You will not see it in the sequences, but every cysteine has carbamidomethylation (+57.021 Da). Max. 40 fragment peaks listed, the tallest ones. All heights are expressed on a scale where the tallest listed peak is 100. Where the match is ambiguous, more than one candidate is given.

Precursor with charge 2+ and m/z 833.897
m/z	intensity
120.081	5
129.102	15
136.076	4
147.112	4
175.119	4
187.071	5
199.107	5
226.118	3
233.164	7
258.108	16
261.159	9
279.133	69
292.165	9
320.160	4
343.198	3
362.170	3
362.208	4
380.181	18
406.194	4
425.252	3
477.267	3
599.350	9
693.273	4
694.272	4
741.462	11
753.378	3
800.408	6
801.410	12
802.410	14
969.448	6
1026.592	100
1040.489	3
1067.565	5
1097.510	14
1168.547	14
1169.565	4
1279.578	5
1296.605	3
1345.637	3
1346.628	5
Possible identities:
1) ADALQAGASQ[Deamidated]FETSAAK [high, 95%]
Modifications: deamidation on Q10; Elemental formula: C70H111N19O28; Explained intensity: 23%; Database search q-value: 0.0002; Measured neutral mass: 1665.779 Da
What each peak is:
- 120.081: Imm-F
- 129.102: y_1-H2O
- 147.112: y_1
- 187.071: b_2
- 258.108: b_3
- 477.267: y_5
- 753.378: y_7
- 969.448: y_9
- 1040.489: y_10
- 1097.510: y_11
- 1168.547: y_12
- 1279.578: y_13-NH3
- 1296.605: y_13

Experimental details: The analysed material came from Mus musculus. Sample conditions: genotype: wild type. Digestion protease: trypsin. Recorded with HCD fragmentation (instrument: Q Exactive Plus).